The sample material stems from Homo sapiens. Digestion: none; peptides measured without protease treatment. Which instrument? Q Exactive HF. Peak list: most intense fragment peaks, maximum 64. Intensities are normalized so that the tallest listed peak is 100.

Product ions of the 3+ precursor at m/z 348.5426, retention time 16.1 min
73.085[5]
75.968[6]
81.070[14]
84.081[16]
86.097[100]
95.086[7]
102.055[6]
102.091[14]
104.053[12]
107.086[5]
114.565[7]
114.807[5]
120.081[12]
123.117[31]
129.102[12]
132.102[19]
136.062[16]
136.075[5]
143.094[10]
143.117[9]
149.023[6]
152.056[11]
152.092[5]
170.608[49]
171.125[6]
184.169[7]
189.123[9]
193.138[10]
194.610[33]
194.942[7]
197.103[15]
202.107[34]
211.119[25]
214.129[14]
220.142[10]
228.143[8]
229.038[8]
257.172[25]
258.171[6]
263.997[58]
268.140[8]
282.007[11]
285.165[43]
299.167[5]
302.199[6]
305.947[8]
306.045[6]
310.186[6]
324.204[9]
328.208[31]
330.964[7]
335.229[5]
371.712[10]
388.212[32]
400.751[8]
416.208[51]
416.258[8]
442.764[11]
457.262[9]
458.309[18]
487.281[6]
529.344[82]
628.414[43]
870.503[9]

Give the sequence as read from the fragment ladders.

Precursor m/z 348.5426 at 3+ works out to 1042.606 Da neutral mass.

Reading from the C-terminal end, the y series starts at water plus a proton (19.018):
y1 132.102: +113.084 = L/I
y2 189.123: +57.021 = G
y4 458.309: +269.186 = a mass that would fit L/I + R
y5 529.344: +71.035 = A
y6 628.414: +99.070 = V
Going from the last y ion to the whole peptide (MH+): 415.20 = an open gap

b series read N-terminus first; origin at a proton (1.007):
b2 214.129: +213.122 = a mass that would fit G + R, or N + V
b3 285.165: +71.036 = A
b4 416.208: +131.043 = M

Putting the steps together: (213.122 Da)AMVA(269.186 Da)GL. This is not a full sequence. L = Leu or Ile.

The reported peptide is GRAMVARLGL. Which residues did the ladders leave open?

Gap 213.122 -> GR (213.123)
Gap 269.186 -> RL (269.185)
Peptide mass: 1042.607 Da (calculated).

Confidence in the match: 99%
Peak assignments: {"86.097": "imm(L/I)", "104.053": "imm(M)", "132.102": "y1", "189.123": "y2", "197.103": "b2-17", "214.129": "b2", "257.172": "a3", "268.140": "b3-17", "285.165": "b3", "371.712": "b7(2+)", "388.212": "a4", "416.208": "b4", "458.309": "y4", "529.344": "y5", "628.414": "y6"}